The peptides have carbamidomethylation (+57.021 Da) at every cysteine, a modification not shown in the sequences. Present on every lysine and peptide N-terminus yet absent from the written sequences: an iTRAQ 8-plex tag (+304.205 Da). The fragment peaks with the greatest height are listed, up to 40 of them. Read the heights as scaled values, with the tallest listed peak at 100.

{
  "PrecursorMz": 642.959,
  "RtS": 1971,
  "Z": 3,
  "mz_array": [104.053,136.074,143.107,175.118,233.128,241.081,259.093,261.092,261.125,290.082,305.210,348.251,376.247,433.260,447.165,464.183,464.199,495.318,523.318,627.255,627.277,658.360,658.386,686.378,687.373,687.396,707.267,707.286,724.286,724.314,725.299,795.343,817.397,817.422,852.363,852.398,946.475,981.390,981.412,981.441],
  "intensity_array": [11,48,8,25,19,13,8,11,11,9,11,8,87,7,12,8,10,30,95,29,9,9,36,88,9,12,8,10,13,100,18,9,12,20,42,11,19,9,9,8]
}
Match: AFYMEEGAPYCER
Posterior probability: 0.99
Close rivals: none
Intensity explained: 84%
Bond coverage: 11 of 12
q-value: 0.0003
Species: Felis catus
Peak identities: M immonium (104.053), Y immonium (136.074), y1 (175.118), int(PY-CO) (233.128), int(EE-H2O) (241.081), int(EE) (259.093), int(ME) (261.092), int(PY) (261.125), int(CE) (290.082), cleaved tag (305.210), a1 (348.251), b1 (376.247), y3-NH3 (447.165), y3 (464.199), a2 (495.318), b2 (523.318), y4 (627.255), a3 (658.386), b3 (686.378), y5-NH3 (707.286), y5 (724.314), y6 (795.343), b4 (817.422), y7 (852.363), b5 (946.475), y8 (981.412)

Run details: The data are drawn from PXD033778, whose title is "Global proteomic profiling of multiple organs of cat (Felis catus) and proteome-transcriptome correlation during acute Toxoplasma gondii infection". The material is from Felis catus. Sample conditions: time: 7 days post-infection. Protein digestion was performed with trypsin. The mass spectrometer was TripleTOF 5600.